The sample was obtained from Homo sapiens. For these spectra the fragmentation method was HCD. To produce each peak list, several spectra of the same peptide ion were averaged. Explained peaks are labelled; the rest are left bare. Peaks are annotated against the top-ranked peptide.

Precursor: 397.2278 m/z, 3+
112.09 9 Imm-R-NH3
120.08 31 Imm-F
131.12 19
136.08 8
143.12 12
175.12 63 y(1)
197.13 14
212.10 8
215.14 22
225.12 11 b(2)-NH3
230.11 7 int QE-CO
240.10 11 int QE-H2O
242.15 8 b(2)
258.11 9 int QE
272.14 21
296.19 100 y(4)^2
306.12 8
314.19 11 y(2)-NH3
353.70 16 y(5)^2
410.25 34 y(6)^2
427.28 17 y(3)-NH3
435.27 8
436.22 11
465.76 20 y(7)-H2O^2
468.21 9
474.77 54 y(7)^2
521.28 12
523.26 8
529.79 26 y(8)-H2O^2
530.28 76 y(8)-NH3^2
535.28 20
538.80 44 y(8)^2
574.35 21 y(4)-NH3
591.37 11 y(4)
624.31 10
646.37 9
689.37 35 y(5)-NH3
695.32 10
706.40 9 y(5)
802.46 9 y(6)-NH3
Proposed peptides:
1. IQEIDFLRR (near certain, 99%)
Elemental formula: C53H88N16O15
Intensity explained: 75%
Backbone bonds with an ion: 6 of 8
Stretches of unproven order: F6-R8